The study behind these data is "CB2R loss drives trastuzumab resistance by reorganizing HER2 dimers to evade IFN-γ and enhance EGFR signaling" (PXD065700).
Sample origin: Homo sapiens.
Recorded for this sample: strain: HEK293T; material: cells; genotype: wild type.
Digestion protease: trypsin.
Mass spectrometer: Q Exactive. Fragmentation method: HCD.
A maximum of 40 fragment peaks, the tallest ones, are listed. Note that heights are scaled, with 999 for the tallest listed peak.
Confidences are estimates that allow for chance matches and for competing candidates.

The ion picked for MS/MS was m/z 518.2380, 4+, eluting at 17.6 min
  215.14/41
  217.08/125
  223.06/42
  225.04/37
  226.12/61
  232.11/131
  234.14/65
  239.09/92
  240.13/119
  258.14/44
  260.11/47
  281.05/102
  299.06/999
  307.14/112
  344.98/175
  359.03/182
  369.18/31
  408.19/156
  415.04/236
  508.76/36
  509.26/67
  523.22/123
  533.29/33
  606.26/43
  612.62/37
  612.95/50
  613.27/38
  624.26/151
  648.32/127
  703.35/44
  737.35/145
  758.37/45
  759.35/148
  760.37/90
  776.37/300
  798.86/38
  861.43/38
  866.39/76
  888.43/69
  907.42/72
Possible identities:
* SEEKETEENKELTDTC[Carbamidomethyl]K [99%]
Modified residues: carbamidomethylation on C16
Formula: C82H136N22O38S
Theoretical neutral mass: 2068.9107 Da
Bonds covered: 8 of 16
From protein: SWI/SNF complex subunit SMARCC1 (SMARCC1, Q92922)
Protein positions: 830-846
Taxon: Homo sapiens
Residues whose order the peaks leave open: S1-E2, E3-K4, E5-K10, C16-K17
Marked peaks: 307.14 y2; 408.19 y3; 523.22 y4; 624.26 y5; 737.35 y6; 369.18 y6 2+; 866.39 y7; 798.86 y13 2+; 217.08 b2; 606.26 y5-H2O